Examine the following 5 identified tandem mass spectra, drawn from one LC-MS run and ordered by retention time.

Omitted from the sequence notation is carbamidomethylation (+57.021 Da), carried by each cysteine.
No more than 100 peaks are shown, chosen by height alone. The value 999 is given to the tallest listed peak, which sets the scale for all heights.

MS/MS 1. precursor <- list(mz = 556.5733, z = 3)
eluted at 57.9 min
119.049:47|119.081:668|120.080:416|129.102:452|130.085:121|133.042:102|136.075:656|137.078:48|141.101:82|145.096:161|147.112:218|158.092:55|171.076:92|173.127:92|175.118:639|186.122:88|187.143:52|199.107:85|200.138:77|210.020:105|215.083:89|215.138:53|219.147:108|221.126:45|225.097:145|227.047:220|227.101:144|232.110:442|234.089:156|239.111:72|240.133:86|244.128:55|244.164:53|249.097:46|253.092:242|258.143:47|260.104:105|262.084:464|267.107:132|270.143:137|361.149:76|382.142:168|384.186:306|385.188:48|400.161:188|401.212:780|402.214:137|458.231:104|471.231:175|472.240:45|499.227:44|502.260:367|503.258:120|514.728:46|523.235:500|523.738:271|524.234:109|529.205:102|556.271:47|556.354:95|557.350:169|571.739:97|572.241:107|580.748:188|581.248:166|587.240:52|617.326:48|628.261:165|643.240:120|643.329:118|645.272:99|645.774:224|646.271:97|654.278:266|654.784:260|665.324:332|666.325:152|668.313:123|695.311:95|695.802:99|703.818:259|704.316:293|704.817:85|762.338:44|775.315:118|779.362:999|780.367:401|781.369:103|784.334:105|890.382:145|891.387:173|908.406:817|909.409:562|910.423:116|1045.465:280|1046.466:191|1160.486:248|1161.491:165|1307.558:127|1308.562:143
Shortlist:
* TCVFDHENYTPER (confidence 99%)
Chemical formula: C71H102N20O25S; Source protein: Large ribosomal subunit protein bL9m (MEDL_27587, A0A8S3RXI4); Position in protein: 34-46; Order not fixed by the main ion series: T1-C2, P11-E12
What each peak is:
  120.080 imm F
  133.042 imm C(cam)
  136.075 imm Y
  137.078 imm Y isotope
  158.092 y1-NH3
  175.118 y1
  199.107 TP internal
  225.097 DH-CO internal
  227.101 PE internal
  232.110 CV-CO internal
  234.089 a2
  239.111 HE-CO internal
  249.097 HE-H2O internal
  253.092 DH internal
  260.104 CV internal
  262.084 b2
  267.107 HE internal
  361.149 b3
  384.186 y3-NH3
  385.188 y3-NH3 isotope
  400.161 FDH internal
  401.212 y3
  402.214 y3 isotope
  499.227 VFDH internal
  502.260 y4
  514.728 y8-NH3++
  523.235 y8++
  523.738 y8++ isotope
  529.205 FDHE internal
  571.739 y9-H2O++
  572.241 y9-NH3++
  580.748 y9++
  581.248 y9++ isotope
  645.272 y10-H2O++
  645.774 y10-NH3++
  646.271 y10-NH3++ isotope
  654.278 y10++
  654.784 y10++ isotope
  665.324 y5
  666.325 y5 isotope
  695.311 y11-NH3++
  703.818 y11++
  704.316 y11++ isotope
  704.817 y11++ 2nd isotope
  762.338 y6-NH3
  775.315 y12-NH3++
  779.362 y6
  780.367 y6 isotope
  781.369 y6 2nd isotope
  891.387 y7-NH3
  908.406 y7
  909.409 y7 isotope
  1045.465 y8
  1046.466 y8 isotope
  1160.486 y9
  1161.491 y9 isotope
  1307.558 y10
  1308.562 y10 isotope

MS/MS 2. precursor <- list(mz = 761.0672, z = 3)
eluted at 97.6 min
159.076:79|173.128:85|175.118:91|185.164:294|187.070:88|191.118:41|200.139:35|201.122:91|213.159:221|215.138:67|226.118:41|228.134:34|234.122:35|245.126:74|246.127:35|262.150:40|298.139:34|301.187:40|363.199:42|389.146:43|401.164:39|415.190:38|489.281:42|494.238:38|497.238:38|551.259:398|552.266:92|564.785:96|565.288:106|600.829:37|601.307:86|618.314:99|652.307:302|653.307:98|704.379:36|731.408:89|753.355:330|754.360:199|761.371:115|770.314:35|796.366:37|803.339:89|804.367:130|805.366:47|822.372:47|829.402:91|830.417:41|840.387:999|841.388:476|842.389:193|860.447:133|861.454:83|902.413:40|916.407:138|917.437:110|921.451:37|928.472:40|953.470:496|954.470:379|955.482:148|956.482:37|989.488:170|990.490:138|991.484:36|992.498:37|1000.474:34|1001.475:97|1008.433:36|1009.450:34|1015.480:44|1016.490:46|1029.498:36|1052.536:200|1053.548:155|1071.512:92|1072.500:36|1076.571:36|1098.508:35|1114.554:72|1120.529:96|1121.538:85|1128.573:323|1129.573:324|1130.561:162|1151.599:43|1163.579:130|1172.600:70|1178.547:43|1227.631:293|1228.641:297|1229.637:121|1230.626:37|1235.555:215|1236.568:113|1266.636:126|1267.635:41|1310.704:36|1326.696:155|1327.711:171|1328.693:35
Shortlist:
* VLIDCLGNKDVVISTTGMTSR with an M+2 precursor (confidence 99%)
Chemical formula: C95H167N27O33S2; Order not fixed by the main ion series: V1-L2, I3-C5, L6-K9
What each peak is:
  159.076 TG internal
  173.128 IS-CO internal
  175.118 y1
  185.164 a2
  201.122 IS internal
  213.159 b2
  245.126 y2-NH3
  262.150 y2
  363.199 y3
  389.146 IDC internal
  415.190 GNKD internal
  494.238 y4
  551.259 y5
  552.266 y5 isotope
  564.785 b10++
  565.288 b10++ isotope
  601.307 b5
  652.307 y6
  653.307 y6 isotope
  753.355 y7
  754.360 y7 isotope
  822.372 y8-H2O
  840.387 y8
  841.388 y8 isotope
  842.389 y8 2nd isotope
  953.470 y9
  954.470 y9 isotope
  955.482 y9 2nd isotope
  956.482 y9 3rd isotope
  1052.536 y10
  1053.548 y10 isotope
  1128.573 b10
  1129.573 b10 isotope
  1151.599 y11
  1227.631 b11
  1228.641 b11 isotope
  1229.637 b11 2nd isotope
  1266.636 y12
  1267.635 y12 isotope
  1326.696 b12

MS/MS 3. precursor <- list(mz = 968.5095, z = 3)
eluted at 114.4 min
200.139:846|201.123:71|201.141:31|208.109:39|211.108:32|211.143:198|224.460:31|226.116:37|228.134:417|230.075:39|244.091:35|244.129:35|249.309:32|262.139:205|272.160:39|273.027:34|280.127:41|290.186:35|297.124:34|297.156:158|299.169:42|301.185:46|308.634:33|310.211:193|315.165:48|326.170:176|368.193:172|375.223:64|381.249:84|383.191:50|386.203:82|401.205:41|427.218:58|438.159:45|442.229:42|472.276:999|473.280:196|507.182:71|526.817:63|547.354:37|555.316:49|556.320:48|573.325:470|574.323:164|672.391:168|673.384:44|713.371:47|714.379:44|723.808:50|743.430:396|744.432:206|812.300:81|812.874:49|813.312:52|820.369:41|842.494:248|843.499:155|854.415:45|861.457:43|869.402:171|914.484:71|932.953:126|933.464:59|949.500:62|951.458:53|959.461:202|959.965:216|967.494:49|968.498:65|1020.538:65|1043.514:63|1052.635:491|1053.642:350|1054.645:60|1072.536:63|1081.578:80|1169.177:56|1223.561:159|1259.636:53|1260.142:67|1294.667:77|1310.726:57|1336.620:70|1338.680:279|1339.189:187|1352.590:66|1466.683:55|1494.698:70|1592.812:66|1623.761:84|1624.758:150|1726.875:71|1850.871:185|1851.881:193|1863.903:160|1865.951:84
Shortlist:
* NISALELQAVHADTEEEPLVAVTPIDK with an M+1 precursor (confidence 98%)
Chemical formula: C127H208N32O45; Source protein: NOTCH3 (MEDL_51321, A0A8S3U9R7); Position in protein: 785-811; Order not fixed by the main ion series: N1-I2, L5-V10, A12-E15, P18-L19, D26-K27
What each peak is:
  200.139 a2
  201.123 IS internal
  201.141 a2 isotope
  211.108 b2-NH3
  211.143 PL internal
  228.134 b2
  244.129 y2-H2O
  262.139 y2
  272.160 ISA internal
  297.156 b3-H2O
  299.169 QAV internal
  310.211 PLV internal
  315.165 b3
  326.170 PID internal
  368.193 b4-H2O
  375.223 y3
  381.249 PLVA internal
  386.203 b4
  401.205 SALE internal
  427.218 TPID internal
  442.229 ELQA internal
  472.276 y4
  473.280 y4 isotope
  526.817 y10++
  555.316 y5-H2O
  556.320 y5-H2O isotope
  573.325 y5
  574.323 y5 isotope
  672.391 y6
  743.430 y7
  744.432 y7 isotope
  842.494 y8
  843.499 y8 isotope
  1052.635 y10
  1053.642 y10 isotope
  1054.645 y10 2nd isotope
  1072.536 y20-H2O++
  1294.667 y24++
  1310.726 y12
  1592.812 b15
  1726.875 y16
  1850.871 b17
  1851.881 b17 isotope
  1863.903 y17

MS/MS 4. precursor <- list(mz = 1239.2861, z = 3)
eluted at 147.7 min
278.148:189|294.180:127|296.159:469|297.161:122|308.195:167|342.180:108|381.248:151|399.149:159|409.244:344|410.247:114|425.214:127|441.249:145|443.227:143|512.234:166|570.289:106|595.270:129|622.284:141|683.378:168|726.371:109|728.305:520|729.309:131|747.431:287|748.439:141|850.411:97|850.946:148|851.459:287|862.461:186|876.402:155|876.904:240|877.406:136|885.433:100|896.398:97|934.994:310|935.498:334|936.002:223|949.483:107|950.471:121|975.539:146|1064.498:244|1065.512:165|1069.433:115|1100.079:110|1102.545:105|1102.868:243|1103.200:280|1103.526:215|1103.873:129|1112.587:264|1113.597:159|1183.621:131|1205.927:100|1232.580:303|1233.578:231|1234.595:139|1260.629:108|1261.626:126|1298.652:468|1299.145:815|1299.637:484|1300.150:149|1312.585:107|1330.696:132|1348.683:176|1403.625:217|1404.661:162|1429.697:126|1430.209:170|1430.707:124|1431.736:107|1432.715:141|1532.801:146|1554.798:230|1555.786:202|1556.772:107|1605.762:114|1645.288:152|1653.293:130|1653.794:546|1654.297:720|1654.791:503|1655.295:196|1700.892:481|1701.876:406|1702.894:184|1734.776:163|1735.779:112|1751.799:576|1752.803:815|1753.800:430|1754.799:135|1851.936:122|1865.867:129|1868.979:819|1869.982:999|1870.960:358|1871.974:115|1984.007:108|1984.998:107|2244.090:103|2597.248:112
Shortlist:
* TPPLPPFTPFYVDLTYIPNHGNPSYSDIEFFK with an M+2 precursor (confidence 85%)
Chemical formula: C180H249N37O49; Source protein: Microtubule-associated protein futsch,Electromotor neuron-associated protein 2 (MEDL_48354, A0A8S3TQ29); Position in protein: 1292-1323; Order not fixed by the main ion series: T1-P3, P5-T8, P9-I17, P18-N22, P23-Y25, S26-D27, F31-K32
What each peak is:
  278.148 b3-H2O
  294.180 y2
  296.159 b3
  297.161 b3 isotope
  308.195 PPL internal
  342.180 PPF internal
  381.248 a4
  409.244 b4
  410.247 b4 isotope
  441.249 y3
  443.227 PPFT internal
  570.289 y4
  622.284 PFYVD internal
  683.378 y5
  851.459 b8
  876.402 y15++
  876.904 y15++ isotope
  877.406 y15++ 2nd isotope
  885.433 y7
  1232.580 y10
  1233.578 y10 isotope
  1653.293 y28++
  1653.794 y28++ isotope
  1654.297 y28++ 2nd isotope
  1654.791 y28++ 3rd isotope
  1734.776 y15-NH3
  1735.779 y15-NH3 isotope
  1751.799 y15
  1752.803 y15 isotope
  1753.800 y15 2nd isotope
  1754.799 y15 3rd isotope

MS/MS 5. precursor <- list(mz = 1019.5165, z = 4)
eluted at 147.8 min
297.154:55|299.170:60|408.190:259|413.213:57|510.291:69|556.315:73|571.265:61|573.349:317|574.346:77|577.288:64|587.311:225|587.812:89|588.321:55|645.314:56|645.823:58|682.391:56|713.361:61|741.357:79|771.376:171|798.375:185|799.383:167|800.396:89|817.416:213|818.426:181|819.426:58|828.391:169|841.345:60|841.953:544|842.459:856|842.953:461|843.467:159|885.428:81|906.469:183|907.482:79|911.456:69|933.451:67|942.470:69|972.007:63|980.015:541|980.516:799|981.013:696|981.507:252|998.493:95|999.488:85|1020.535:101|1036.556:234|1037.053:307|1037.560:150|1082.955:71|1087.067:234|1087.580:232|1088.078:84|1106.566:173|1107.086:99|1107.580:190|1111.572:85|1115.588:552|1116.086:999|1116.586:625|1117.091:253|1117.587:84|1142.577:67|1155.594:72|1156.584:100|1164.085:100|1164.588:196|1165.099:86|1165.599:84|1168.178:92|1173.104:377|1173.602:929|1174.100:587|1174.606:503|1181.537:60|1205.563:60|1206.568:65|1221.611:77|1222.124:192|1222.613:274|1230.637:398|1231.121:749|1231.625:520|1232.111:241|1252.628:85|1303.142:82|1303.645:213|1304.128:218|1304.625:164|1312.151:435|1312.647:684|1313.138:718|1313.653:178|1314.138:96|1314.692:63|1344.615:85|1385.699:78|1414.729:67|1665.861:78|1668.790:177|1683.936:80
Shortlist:
* ISPFYYGLGIQNVYDN(deam)GTIFEPAILDIKDEDLRER (confidence 95%)
Chemical formula: C186H280N44O59; Order not fixed by the main ion series: I1-Y5, L8-G9, Q11-V13, P22-D26, I27-D29, E30-D31, L32-R35
What each peak is:
  299.170 GIQ internal
  408.190 PFY internal
  413.213 GIQN internal
  510.291 PAILD internal
  556.315 y4-NH3
  573.349 y4
  587.311 y9++
  587.812 y9++ isotope
  741.357 PFYYGL internal
  771.376 b6
  800.396 y6-NH3
  817.416 y6
  818.426 y6 isotope
  819.426 y6 2nd isotope
  828.391 b7
  841.953 y14++
  842.459 y14++ isotope
  842.953 y14++ 2nd isotope
  906.469 y15++
  980.015 y16++
  980.516 y16++ isotope
  981.013 y16++ 2nd isotope
  981.507 y16++ 3rd isotope
  998.493 b9
  999.488 b9 isotope
  1036.556 y17++
  1037.053 y17++ isotope
  1037.560 y17++ 2nd isotope
  1087.067 y18++
  1106.566 y19-H2O++
  1107.086 y19-NH3++
  1107.580 y19-NH3++ isotope
  1111.572 b10
  1115.588 y19++
  1116.086 y19++ isotope
  1116.586 y19++ 2nd isotope
  1117.091 y19++ 3rd isotope
  1155.594 y9-H2O
  1156.584 y30+++
  1164.085 y20-H2O++
  1164.588 y20-NH3++
  1165.099 y20-NH3++ isotope
  1165.599 y20-NH3++ 2nd isotope
  1173.104 y20++
  1173.602 y9
  1174.606 y9 isotope
  1221.611 b11-H2O
  1222.124 y21-NH3++
  1230.637 y21++
  1303.142 y22-H2O++
  1303.645 y22-NH3++
  1312.151 y22++
  1312.647 y22++ isotope
  1313.138 y22++ 2nd isotope
  1665.861 y14-NH3

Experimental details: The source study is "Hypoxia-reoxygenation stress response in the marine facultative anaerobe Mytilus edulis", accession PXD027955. The biological source of the sample is Mytilus edulis. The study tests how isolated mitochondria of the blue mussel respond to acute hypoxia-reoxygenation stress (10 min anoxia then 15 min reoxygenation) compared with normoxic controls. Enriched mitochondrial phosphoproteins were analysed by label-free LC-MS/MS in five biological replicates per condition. Experimental condition: material: digestive gland mitochondria; extract: phosphoprotein enrichment; treatment: hypoxia-reoxygenation (10 min anoxia, 15 min reoxygenation). Proteins were cut into peptides with trypsin. The mass spectrometer used for acquisition was Q Exactive.